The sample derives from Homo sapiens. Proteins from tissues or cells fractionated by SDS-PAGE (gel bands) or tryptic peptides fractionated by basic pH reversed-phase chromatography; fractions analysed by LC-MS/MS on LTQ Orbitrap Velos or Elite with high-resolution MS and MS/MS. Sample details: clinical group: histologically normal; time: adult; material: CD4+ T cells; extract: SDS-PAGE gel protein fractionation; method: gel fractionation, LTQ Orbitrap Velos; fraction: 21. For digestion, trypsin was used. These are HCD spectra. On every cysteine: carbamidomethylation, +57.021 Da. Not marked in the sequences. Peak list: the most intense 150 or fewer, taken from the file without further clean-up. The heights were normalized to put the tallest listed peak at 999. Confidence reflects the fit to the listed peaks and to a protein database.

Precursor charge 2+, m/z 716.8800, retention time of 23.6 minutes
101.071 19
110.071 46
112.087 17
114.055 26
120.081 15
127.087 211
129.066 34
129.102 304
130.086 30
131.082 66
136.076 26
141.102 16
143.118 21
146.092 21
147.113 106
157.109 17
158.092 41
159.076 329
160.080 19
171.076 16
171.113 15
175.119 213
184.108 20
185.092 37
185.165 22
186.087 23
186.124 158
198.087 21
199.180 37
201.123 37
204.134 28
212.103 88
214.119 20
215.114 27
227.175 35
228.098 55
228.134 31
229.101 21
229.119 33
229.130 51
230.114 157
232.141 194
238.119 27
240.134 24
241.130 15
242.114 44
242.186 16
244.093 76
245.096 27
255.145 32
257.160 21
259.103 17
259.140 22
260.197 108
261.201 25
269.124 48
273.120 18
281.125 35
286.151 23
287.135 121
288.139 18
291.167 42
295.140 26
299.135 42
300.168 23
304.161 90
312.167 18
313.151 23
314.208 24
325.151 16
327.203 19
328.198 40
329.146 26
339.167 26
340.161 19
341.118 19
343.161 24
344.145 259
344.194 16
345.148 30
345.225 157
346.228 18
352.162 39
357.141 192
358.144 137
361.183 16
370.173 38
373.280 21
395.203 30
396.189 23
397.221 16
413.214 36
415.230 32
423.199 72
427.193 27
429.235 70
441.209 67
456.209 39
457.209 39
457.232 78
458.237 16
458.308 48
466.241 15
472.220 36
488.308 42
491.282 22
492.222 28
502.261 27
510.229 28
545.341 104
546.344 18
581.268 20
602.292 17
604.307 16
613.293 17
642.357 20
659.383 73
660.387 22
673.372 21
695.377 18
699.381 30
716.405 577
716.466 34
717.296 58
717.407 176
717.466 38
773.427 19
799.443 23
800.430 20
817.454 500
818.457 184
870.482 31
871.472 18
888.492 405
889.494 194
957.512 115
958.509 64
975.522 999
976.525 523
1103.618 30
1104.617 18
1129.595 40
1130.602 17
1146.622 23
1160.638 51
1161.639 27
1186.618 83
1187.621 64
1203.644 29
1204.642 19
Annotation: 175.12 y1, 232.14 y2, 345.23 y3, 458.31 y4, 545.34 y5, 659.38 y6, 817.45 y8, 888.49 y9, 975.52 y10, 1146.62 y11, 1203.64 y12, 159.08 b2, 230.11 b3, 287.14 b4, 157.11 y1-H2O, 158.09 y1-NH3, 215.11 y2-NH3, 328.20 y3-NH3, 642.36 y6-NH3, 699.38 y7-NH3, 799.44 y8-H2O, 800.43 y8-NH3, 870.48 y9-H2O, 871.47 y9-NH3, 957.51 y10-H2O, 1129.60 y11-NH3, 1186.62 y12-NH3, 212.10 b3-H2O, 269.12 b4-H2O, 441.21 b5-NH3, 131.08 a2, 259.14 a4, 101.07 int(GA-CO), 129.07 int(GA), 143.12 int(LG-CO), 171.11 int(LG), 186.09 int(GAG), 199.18 int(IL-CO), 201.12 int(SI), 227.18 int(IL), 229.13 int(GK(+43.01)), 259.10 int(GNS), 273.12 int(TGN), 300.17 int(AGK(+43.01)), 314.21 int(SIL), 112.09 immonium R-NH3, 160.08 b2 13C, 288.14 b4 13C, 346.23 y3 13C, 546.34 y5 13C, 660.39 y6 13C, 818.46 y8 13C, 889.49 y9 13C, 958.51 y10-H2O 13C, 976.53 y10 13C, 1130.60 y11-NH3 13C, 1187.62 y12-NH3 13C, 1204.64 y12 13C
Possible identities:
1. TGAGK(+43.01)SATGNSILGR (99%)
Modifications: carbamylation on K5
Elemental formula: C57H101N21O22
Theoretical neutral mass: 1431.7430 Da
Precursor mass error: +1.7 ppm
Bond coverage: 12 of 14
From protein: GTPase IMAP family member 4 (GIMAP4, Q9NUV9)
Location: 39-53